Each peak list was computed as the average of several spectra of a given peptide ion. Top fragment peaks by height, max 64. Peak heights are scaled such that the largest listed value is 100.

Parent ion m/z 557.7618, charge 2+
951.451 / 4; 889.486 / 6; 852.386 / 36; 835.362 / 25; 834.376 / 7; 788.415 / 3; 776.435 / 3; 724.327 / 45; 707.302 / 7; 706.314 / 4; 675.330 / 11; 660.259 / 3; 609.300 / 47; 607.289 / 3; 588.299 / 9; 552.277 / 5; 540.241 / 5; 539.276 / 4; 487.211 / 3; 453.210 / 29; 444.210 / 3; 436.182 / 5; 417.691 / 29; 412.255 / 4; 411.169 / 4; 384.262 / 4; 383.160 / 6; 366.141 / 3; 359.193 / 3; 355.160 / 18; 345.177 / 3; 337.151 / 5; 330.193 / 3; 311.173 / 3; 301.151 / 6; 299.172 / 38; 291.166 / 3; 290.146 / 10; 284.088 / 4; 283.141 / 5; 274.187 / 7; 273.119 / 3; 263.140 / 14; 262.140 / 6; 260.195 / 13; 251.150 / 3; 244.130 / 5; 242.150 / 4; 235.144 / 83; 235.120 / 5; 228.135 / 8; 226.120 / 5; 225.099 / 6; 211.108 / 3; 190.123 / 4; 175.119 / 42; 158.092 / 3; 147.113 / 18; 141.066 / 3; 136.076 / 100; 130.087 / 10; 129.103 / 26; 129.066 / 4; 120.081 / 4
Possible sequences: {"YVQDGVYDR": "99%"}
Modifications: none | Chemical formula: C49H71N13O17 | From protein: Succinate-semialdehyde dehydrogenase [NADP(+)] GabD (gabD, P25526) | Location: 296-304 | Taxon: Escherichia coli | Order not fixed by the main ion series: none
Annotated peaks:
136.076 → Y immonium
158.092 → y1-NH3
175.119 → y1
228.135 → internal VQ
235.144 → a2
263.140 → b2
273.119 → y2-NH3
290.146 → y2
417.691 → y7-H2O(2+)
436.182 → y3-NH3
453.210 → y3
552.277 → y4
609.300 → y5
706.314 → y6-H2O
707.302 → y6-NH3
724.327 → y6
834.376 → y7-H2O
835.362 → y7-NH3
852.386 → y7
951.451 → y8

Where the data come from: Sample species: Escherichia coli. Fragmentation used: HCD.